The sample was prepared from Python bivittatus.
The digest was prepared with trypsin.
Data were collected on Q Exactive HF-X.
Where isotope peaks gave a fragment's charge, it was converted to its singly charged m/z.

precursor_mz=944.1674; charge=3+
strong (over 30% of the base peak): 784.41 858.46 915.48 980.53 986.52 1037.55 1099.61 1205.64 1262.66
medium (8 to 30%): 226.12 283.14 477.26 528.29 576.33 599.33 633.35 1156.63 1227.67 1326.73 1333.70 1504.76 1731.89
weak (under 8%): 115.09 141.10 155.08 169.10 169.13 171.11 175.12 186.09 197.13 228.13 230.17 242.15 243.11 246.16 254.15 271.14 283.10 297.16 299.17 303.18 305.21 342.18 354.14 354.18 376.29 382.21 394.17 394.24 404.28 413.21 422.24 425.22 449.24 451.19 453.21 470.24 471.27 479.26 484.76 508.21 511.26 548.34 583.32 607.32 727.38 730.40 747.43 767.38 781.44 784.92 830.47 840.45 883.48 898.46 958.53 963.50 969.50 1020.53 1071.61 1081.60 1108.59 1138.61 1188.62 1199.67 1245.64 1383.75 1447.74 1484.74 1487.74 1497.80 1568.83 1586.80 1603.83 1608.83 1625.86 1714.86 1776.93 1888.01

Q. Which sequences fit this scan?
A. [TMTpro]-GDVGPQGAIGAVGNAGPAGPVGQAGPAGAR, 0.99

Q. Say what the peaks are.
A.
int PA-CO: 141.10
int GP: 155.08
int PA: 169.10
int PV-CO: 169.13
int IG: 171.11
y1: 175.12
int QG: 186.09
int PV: 197.13
int PQ: 226.12
int GAV: 228.13
int GAI: 242.15
int GNA: 243.11
y2: 246.16
int VGP: 254.15
int VGN: 271.14
int GPQ: 283.14
int AGPA: 297.16
int GAIG: 299.17
y3: 303.18
intact tag: 305.21
int AVGN: 342.18
int PQGA: 354.18
int VGPQ: 382.21
int PAGPV: 422.24
y5: 471.27
b2: 477.26
int PAGPVG: 479.26
y6-NH3: 511.26
y6: 528.29
a3: 548.34
b3: 576.33
y7: 599.33
b4: 633.35
y8: 727.38
b5: 730.40
y9-NH3: 767.38
y9: 784.41
a6: 830.47
b6-H2O: 840.45
b6: 858.46
y10: 883.48
b7-NH3: 898.46
b7: 915.48
a8: 958.53
y11-NH3: 963.50
b8-NH3: 969.50
y11: 980.53
b8: 986.52
y12-NH3: 1020.53
y12: 1037.55
a9: 1071.61
b9-H2O: 1081.60
b9: 1099.61
y13: 1108.59
b10-H2O: 1138.61
b10: 1156.63
y14-NH3: 1188.62
a11: 1199.67
y14: 1205.64
b11: 1227.67
y15-NH3: 1245.64
y15: 1262.66
b12: 1326.73
y16: 1333.70
b13: 1383.75
y17: 1447.74
y18-NH3: 1487.74
b14: 1497.80
y18: 1504.76
b15: 1568.83
y19-NH3: 1586.80
y19: 1603.83
b16-NH3: 1608.83
b16: 1625.86
y21-NH3: 1714.86
y21: 1731.89
b18-NH3: 1776.93

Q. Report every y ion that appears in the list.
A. y1, y2, y3, y5, y6, y7, y8, y9, y10, y11, y12, y13, y14, y15, y16, y17, y18, y19 and y21.